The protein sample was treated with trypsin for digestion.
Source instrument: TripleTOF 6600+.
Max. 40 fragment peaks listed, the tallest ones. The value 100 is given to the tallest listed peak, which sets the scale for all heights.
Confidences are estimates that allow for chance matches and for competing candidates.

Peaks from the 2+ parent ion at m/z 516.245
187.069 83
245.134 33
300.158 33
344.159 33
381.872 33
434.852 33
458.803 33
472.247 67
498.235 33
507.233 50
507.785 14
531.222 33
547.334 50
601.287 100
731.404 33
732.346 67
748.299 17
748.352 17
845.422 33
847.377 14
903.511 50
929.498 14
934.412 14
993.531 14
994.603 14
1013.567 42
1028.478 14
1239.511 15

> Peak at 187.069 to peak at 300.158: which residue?
The peaks are 113.089 apart, matching leucine or isoleucine (L/I) with residue mass 113.084.

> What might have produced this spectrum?
GELMETHSK
Conf.: secure, 99%

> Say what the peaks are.
b2 = 187.069; b3 = 300.158; y4 = 472.247; prec-H2O++ = 507.233; y5 = 601.287; y6 = 732.346; y7 = 845.422

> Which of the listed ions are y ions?
y4, y5, y6 and y7.

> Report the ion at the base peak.
The ion observed at m/z 601.287 is y5. It represents the last 5 residues (ETHSK), charge 1+.

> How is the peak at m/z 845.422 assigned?
The ion observed at m/z 845.422 is y7. It represents the last 7 residues (LMETHSK), charge 1+.

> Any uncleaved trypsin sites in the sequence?
No, none.